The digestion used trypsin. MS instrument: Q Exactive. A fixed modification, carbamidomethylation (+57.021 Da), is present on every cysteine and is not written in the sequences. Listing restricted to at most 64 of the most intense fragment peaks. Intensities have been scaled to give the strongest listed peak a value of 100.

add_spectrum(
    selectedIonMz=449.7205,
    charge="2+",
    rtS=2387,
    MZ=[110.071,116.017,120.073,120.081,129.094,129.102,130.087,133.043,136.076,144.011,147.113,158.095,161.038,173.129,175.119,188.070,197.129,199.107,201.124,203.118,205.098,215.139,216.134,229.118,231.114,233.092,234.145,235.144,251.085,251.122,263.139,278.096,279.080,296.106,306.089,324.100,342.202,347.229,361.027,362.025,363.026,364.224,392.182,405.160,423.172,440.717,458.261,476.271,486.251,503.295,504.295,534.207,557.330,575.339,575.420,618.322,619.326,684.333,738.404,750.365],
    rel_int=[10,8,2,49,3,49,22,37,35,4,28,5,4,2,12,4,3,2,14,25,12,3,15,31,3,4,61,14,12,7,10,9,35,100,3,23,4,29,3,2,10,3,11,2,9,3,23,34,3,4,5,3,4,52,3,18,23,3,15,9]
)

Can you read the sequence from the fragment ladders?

Neutral mass 897.426 Da (precursor m/z 449.7205, 2+).

Start at 19.018 (water plus a proton) and follow the y series from the C-terminus:
y1 147.113: +128.095 = K
y2 234.145: +87.032 = S
y3 347.229: +113.084 = L/I
y4 476.271: +129.042 = E
y5 575.339: +99.068 = V
y6 738.404: +163.065 = Y
From the end of the y ladder to the whole peptide (MH+): 160.03 = C(+57.02)

The b series is read from the N-terminus and starts from a proton (1.007):
b2 324.100: +323.093 = maybe C(+57.02) + Y; order not shown
b3 423.172: +99.072 = V

The peptide comes out as CYVELSK, calculated mass 897.427 Da. The steps do not tell L from I, so the letters chosen there are not shown by the ladders.

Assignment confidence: 99%
What each peak is: 296.106 is a2; 234.145 is y2; 575.339 is y5; 129.102 is y1-18; 133.043 is a1; 136.076 is immonium Y; 476.271 is y4; 229.118 is internal VE; 347.229 is y3; 147.113 is y1; 324.100 is b2; 458.261 is y4-18; 130.087 is y1-17; 738.404 is y6; 216.134 is y2-18; 201.124 is internal LS; 235.144 is internal YV-28; 392.182 is internal YVE; 263.139 is internal YV; 423.172 is b3; 342.202 is internal VEL; 557.330 is y5-18; 306.089 is b2-18; 440.717 is precursor-18^2+; 534.207 is b4-18; 405.160 is b3-18; 173.129 is internal LS-28